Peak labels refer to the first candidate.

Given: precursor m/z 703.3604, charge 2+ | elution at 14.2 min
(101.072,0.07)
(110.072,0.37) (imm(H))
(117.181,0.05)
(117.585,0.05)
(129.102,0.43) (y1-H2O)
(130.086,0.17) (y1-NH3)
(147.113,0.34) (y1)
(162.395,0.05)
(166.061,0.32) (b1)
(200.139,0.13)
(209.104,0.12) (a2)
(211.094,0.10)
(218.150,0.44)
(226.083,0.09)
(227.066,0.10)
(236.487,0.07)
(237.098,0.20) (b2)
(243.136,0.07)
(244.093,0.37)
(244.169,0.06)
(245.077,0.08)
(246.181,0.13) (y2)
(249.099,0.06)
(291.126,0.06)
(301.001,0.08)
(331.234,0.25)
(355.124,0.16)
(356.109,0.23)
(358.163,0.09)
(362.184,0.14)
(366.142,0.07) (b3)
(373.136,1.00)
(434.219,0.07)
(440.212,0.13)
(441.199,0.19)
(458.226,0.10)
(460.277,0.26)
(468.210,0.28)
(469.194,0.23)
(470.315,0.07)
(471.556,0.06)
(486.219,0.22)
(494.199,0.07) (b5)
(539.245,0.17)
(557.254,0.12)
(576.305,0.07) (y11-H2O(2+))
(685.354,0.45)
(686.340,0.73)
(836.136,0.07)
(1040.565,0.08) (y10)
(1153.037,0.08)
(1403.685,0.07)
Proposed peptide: [Formyl]-HAEGAVTHLSEVK
Conf.: high, 85%
Modified residues: formylation on the N-terminus | Molecular formula: C60H96N18O21 | Calculated mass: 1404.6997 Da | Precursor mass error: +4.6 ppm | Bond coverage: 6 of 12 | Protein match: Metal-binding protein SmbP (smbP, A0A0K2GGB0) | Position in protein: 103-115 | Species: Nitrospira moscoviensis | Neutral mass: 1404.706 Da | Residues whose order the peaks leave open: G4-A5, V6-E11

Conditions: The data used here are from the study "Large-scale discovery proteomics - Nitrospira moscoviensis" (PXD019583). Source organism: Nitrospira moscoviensis. Experimental condition: strain: M-1; genome: NZ_CP011801.1; material: cells; medium: NOB mineral salts medium with nitrite; setting: membrane bioreactor, steady state; extract: membrane protein fraction (DDM solubilised). Protein digestion was performed with trypsin. The mass spectrometer used for acquisition was Q Exactive.